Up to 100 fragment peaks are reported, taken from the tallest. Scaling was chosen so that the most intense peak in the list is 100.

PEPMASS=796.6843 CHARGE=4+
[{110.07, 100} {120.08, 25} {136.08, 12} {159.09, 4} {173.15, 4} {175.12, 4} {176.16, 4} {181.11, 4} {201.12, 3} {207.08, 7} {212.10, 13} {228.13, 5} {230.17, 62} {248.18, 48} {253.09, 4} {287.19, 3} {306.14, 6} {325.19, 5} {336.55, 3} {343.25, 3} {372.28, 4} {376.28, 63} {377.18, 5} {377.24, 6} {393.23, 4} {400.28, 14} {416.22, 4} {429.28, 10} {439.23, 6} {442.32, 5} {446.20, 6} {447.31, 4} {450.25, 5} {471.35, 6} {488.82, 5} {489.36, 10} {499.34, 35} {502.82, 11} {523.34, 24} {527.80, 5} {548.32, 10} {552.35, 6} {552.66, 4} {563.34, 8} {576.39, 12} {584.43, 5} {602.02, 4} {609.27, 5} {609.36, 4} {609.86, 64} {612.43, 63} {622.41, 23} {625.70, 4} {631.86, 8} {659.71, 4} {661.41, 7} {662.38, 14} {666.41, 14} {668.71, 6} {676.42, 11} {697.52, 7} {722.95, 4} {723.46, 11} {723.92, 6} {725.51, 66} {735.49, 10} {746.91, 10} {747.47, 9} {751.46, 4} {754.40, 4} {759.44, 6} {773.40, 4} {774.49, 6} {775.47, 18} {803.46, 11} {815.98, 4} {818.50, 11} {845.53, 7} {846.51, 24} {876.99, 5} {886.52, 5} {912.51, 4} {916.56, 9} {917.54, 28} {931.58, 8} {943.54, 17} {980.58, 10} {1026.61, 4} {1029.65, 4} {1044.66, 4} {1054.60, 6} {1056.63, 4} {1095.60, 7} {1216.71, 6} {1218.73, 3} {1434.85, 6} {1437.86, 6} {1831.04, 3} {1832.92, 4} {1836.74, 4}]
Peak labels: 110.07: imm H, 120.08: imm F, 159.09: imm W, 230.17: tag ion, 325.19: int(PNL), 376.28: y1, 377.24: b1, 439.23: int(PNLN), 523.34: y2, 527.80: b7^2, 622.41: y3, 662.38: b3, 735.49: y4, 746.91: b11^2, 754.40: b19^3, 773.40: b20^3, 775.47: b4, 803.46: b12^2, 846.51: b5, 876.99: b13^2, 912.51: b14^2, 917.54: b6, 980.58: y7, 1026.61: a7, 1054.60: b7, 1095.60: y8
Candidate: [TMT6plex]-FWVLAAHPNLNLFAAGHDGGMIVFK[TMT6plex] (99%)
Mods: a TMT 6/10/11-plex tag on the N-terminus and a TMT 6/10/11-plex tag on K25
Precursor error: -5.5 ppm
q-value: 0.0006
Protein match: Coatomer subunit alpha (Copa, Q8CIE6)
Location: 294-318
Organism: Mus musculus
Order not shown by the fragments: W2-V3, P8-N11, A15-H17

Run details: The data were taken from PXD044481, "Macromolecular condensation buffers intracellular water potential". This one is from Mus musculus. Conditions of this sample: material: primary lung fibroblasts; tmt channels: control, hypoosmotic, hyperosmotic, low temperature, high temperature (duplicates) mixed in one run. Digestion of the proteins employed trypsin. Spectra from Q Exactive, fragmentation method HCD.